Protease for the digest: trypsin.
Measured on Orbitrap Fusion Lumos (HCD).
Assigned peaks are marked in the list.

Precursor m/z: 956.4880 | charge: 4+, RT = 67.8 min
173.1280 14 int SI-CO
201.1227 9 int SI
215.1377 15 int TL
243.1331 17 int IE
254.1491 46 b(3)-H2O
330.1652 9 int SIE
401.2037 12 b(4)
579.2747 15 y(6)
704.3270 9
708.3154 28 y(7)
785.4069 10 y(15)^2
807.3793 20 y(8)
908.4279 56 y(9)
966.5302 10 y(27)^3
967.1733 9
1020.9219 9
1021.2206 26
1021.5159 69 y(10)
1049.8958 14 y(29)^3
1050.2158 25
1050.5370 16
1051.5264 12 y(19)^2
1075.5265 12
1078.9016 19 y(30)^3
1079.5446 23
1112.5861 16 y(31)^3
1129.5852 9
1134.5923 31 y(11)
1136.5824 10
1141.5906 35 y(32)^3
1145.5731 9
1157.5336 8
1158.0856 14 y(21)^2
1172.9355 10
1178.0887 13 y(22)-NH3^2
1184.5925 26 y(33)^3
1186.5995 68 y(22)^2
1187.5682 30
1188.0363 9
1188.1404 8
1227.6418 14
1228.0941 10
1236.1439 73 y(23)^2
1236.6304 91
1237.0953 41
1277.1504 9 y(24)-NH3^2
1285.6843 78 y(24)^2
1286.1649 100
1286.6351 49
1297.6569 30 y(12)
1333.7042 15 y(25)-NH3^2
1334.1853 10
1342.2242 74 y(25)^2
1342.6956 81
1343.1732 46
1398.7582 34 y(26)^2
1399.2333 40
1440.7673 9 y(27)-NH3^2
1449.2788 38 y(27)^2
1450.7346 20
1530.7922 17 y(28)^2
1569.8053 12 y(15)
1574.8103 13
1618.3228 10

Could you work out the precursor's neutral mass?
Using (m/z − 1.00728) × 4, the mass is 3821.923 Da.

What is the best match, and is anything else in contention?
ASIESTSSYTLLVVGNVNRFDSGKYILTVENSSGSK - 99%